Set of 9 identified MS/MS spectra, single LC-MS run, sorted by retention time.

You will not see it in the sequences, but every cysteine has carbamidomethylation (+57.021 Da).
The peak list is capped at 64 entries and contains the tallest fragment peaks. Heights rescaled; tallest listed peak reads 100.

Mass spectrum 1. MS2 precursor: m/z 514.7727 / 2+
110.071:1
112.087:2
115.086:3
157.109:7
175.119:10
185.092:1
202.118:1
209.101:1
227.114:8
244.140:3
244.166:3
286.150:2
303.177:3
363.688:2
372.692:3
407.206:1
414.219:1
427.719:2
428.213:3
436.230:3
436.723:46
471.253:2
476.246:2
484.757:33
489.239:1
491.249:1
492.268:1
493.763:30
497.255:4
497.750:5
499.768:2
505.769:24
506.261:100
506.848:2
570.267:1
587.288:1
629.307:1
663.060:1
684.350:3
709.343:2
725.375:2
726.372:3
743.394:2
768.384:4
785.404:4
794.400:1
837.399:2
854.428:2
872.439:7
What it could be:
1. SRYYRQR	99%
Calculated monoisotopic mass: 1027.5312 Da | Share of listed intensity explained: 53%
Fragment matches:
506.261,precursor-17^2
505.769,precursor-18^2
175.119,y1
227.114,b2-17
157.109,y1-18
785.404,y5
768.384,y5-17
244.140,b2
726.372,b5
303.177,y2
363.688,b5^2
854.428,b6
709.343,b5-17
837.399,b6-17
112.087,Imm-R-17
427.719,b6^2
286.150,y2-17
471.253,y6^2
570.267,b4
407.206,b3

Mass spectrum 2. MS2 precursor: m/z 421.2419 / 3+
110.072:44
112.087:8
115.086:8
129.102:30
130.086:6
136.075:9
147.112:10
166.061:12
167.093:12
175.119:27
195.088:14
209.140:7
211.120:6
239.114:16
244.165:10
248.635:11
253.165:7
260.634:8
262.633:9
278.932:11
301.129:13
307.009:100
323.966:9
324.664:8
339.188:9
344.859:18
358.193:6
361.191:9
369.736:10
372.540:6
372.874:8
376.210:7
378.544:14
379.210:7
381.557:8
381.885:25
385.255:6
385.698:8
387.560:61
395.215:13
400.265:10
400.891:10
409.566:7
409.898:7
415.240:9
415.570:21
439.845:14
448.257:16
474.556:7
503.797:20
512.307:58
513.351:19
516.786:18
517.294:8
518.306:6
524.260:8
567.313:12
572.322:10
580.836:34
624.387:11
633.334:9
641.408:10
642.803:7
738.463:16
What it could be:
1. THREPQLRPK	99%
Calculated monoisotopic mass: 1260.7051 Da | Share of listed intensity explained: 47%
Fragment matches:
387.560,y9^3
512.307,y8^2
110.072,Imm-H
580.836,y9^2
129.102,y1-18
415.570,precursor-17^3
503.797,y8-17^2
513.351,y4
738.463,y6
239.114,b2
395.215,b3
624.387,y5-17
641.408,y5
369.736,y6^2
244.165,y2
147.112,y1
400.265,y3
572.322,y9-17^2
262.633,b4^2
415.240,precursor-18^3
524.260,b4
112.087,Imm-R-17
211.120,a2
130.086,y1-17

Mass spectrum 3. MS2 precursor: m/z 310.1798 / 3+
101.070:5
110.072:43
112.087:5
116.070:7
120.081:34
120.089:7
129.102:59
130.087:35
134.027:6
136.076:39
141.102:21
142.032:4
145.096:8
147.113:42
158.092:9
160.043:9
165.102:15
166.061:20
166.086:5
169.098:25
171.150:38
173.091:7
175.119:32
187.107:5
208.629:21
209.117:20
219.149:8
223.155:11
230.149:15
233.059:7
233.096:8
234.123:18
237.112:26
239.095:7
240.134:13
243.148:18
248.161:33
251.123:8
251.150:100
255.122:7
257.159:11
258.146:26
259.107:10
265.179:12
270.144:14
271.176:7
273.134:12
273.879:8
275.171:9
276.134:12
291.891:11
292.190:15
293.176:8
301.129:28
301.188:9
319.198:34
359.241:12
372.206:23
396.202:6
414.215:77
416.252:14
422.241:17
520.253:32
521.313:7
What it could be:
1. LHYVPATK	99%
Calculated monoisotopic mass: 927.5178 Da | Share of listed intensity explained: 46%
Fragment matches:
251.150,b2
414.215,b3
129.102,y1-18
110.072,Imm-H
147.113,y1
136.076,Imm-Y
130.087,y1-17
319.198,y3
248.161,y2
208.629,y4^2
230.149,y2-18
270.144,int(PAT)
416.252,y4
223.155,a2
301.188,y3-18
116.070,y2-17^2
396.202,b3-18

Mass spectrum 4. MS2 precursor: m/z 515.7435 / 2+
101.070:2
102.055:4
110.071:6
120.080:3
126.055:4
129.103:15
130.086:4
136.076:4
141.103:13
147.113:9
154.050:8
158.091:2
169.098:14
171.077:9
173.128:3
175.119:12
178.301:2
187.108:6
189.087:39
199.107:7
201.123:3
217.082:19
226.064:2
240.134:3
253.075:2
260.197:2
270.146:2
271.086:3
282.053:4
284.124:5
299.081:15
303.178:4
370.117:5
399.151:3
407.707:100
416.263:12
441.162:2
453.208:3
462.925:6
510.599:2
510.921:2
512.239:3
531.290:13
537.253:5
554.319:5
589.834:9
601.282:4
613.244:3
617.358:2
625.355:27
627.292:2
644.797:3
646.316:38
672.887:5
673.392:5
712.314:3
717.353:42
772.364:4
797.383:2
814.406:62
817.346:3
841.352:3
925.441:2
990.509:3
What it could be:
1. SEPADDLQR	99%
Calculated monoisotopic mass: 1029.4727 Da | Share of listed intensity explained: 64%
Fragment matches:
407.707,y7^2
814.406,y7
717.353,y6
189.087,a2
646.316,y5
217.082,b2
169.098,int(PA)
531.290,y4
141.103,int(PA-28)
416.263,y3
175.119,y1
284.124,int(PAD)
303.178,y2
102.055,Imm-E
512.239,int(PADDL)
399.151,int(PADD)
101.070,Imm-Q
797.383,y7-17
158.091,y1-17
925.441,y8-18

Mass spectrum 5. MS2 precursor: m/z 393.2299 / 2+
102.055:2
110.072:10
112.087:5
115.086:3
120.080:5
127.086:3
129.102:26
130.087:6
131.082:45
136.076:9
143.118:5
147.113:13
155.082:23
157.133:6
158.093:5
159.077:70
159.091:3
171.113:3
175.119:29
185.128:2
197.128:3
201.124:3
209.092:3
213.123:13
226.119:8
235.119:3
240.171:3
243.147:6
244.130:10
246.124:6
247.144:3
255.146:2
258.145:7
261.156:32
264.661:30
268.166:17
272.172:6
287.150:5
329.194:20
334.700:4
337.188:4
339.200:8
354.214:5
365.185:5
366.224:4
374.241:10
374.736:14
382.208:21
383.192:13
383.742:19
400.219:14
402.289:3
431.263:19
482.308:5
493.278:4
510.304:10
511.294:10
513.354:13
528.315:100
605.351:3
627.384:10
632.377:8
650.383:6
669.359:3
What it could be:
1. SAVPGLNK	99%
Calculated monoisotopic mass: 784.4443 Da | Share of listed intensity explained: 60%
Fragment matches:
528.315,y5
159.077,b2
131.082,a2
261.156,y2
264.661,y5^2
129.102,y1-18
155.082,int(PG)
382.208,int(PGLN)
431.263,y4
268.166,int(AVP)
147.113,y1
244.130,y2-17
627.384,y6
374.241,y3
258.145,b3
130.087,y1-17
243.147,y2-18
143.118,int(AV-28)
337.188,b4-18
171.113,int(AV)
197.128,int(VP)
127.086,int(PG-28)

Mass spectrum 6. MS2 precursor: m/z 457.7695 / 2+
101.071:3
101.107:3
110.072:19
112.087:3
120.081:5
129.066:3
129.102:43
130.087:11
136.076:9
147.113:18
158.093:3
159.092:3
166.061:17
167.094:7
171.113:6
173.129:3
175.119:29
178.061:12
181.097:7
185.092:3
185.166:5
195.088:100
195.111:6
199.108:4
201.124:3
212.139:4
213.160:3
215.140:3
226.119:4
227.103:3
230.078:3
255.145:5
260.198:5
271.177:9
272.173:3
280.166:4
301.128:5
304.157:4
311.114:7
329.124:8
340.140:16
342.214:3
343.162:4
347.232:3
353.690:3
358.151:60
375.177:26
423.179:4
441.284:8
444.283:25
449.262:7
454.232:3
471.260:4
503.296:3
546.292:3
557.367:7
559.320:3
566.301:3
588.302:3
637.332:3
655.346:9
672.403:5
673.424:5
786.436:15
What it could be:
1. KNDIPSLK	99%
Calculated monoisotopic mass: 913.5233 Da | Share of listed intensity explained: 27%
Fragment matches:
129.102,y1-18
444.283,y4
147.113,y1
786.436,y7
130.087,y1-17
655.346,b6
449.262,precursor-17^2
557.367,y5
260.198,y2
672.403,y6
226.119,b2-17
471.260,b4
454.232,b4-17
637.332,b6-18
101.107,a1
347.232,y3

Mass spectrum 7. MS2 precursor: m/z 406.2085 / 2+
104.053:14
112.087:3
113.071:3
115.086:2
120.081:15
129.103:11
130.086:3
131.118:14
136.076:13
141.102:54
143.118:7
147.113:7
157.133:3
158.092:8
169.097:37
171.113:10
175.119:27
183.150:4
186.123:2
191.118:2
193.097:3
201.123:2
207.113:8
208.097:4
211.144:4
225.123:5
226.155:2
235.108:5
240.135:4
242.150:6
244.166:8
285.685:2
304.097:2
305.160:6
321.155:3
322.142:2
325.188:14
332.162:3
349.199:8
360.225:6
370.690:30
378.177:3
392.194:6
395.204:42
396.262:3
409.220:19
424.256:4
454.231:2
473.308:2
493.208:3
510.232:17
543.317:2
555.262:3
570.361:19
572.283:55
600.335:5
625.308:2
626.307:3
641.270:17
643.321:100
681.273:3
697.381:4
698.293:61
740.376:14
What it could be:
1. APAYSFR	99%
Calculated monoisotopic mass: 810.4024 Da | Share of listed intensity explained: 55%
Fragment matches:
643.321,y5
572.283,y4
141.102,a2
169.097,b2
370.690,y6^2
175.119,y1
409.220,y3
120.081,Imm-F
740.376,y6
136.076,Imm-Y
158.092,y1-17
207.113,int(AY-28)
305.160,y2-17
392.194,y3-17
235.108,int(AY)
240.135,b3
112.087,Imm-R-17
555.262,y4-17
332.162,int(PAY)
322.142,int(AYS)
625.308,y5-18
Looks chimeric with: LGMDGYR, 2+, precursor 406.19. Ions: b2 171.113, y3 395.204, y4 510.232, y5 641.270, y6 698.293

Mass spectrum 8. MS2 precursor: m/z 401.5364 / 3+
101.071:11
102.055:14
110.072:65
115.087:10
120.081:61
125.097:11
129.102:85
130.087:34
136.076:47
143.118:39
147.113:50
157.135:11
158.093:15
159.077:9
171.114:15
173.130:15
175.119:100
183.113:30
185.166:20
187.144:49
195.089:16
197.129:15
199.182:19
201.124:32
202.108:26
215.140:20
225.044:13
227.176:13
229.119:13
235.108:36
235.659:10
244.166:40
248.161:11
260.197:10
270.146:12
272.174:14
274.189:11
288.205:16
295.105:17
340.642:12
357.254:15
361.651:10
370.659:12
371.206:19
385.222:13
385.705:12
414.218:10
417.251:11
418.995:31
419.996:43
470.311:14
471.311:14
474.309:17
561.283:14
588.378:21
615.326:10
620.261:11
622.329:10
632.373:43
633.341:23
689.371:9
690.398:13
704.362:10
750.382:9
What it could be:
1. LDFGHYVSHK	99%
Calculated monoisotopic mass: 1201.5880 Da | Share of listed intensity explained: 32%
Fragment matches:
129.102,y1-18
110.072,Imm-H
120.081,Imm-F
147.113,y1
136.076,Imm-Y
130.087,y1-17
201.124,a2
633.341,y5
371.206,y3
229.119,b2
385.705,y6^2
414.218,y7^2
615.326,y5-18

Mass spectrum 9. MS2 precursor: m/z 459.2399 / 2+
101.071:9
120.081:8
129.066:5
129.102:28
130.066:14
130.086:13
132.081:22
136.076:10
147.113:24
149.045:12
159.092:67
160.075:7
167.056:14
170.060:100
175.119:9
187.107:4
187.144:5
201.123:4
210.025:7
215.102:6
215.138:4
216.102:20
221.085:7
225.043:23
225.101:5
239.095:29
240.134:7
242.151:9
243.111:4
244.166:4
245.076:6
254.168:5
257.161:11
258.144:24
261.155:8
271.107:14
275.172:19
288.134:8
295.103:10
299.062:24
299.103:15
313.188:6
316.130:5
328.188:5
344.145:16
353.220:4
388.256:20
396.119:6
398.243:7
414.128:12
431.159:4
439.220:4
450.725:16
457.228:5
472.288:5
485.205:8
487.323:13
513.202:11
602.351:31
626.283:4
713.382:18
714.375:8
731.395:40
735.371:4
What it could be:
1. WEDVLQK	99%
Calculated monoisotopic mass: 916.4654 Da | Share of listed intensity explained: 44%
Fragment matches:
159.092,Imm-W
731.395,y6
602.351,y5
129.102,y1-18
258.144,y2-17
147.113,y1
388.256,y3
275.172,y2
713.382,y6-18
450.725,precursor-17^2
344.145,int(EDV)
487.323,y4
130.086,y1-17
257.161,y2-18
101.071,Imm-Q
714.375,y6-17
288.134,a2
316.130,b2
457.228,int(EDVL)
328.188,int(DVL)
244.166,y4^2
431.159,b3

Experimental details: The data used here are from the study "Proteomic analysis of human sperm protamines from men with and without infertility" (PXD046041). The origin of the sample is Homo sapiens. Recorded for this sample: material: sperm; extract: acid-extracted protamines, gel bands of protamine 1 and 2. Enzymatic digestion was performed using trypsin. The data come from Orbitrap Fusion Lumos.